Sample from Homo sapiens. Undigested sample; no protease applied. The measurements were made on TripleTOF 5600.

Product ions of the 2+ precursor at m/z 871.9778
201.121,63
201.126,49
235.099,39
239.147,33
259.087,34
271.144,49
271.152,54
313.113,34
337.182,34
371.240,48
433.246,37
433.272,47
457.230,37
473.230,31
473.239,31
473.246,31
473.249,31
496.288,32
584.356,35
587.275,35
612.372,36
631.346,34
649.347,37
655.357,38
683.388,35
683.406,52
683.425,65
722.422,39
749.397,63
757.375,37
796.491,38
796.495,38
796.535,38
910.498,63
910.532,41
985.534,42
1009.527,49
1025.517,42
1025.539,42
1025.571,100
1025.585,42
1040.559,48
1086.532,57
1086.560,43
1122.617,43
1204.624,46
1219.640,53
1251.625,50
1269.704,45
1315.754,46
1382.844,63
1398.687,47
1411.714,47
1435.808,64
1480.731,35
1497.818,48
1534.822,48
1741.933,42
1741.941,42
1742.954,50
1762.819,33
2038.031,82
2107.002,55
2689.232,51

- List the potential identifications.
  GKVDIVAINDPFIDLN 0.99

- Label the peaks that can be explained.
  b10: 1025.571
b14++: 749.397
b7: 683.406
prec: 1742.954
b14: 1497.818
b12: 1269.704
b11: 1122.617
b9: 910.532
b8: 796.491
y4-NH3: 457.230
b6: 612.372
b13-NH3++: 683.388
b14-NH3: 1480.731
b5-NH3: 496.288
int. DPFI: 473.239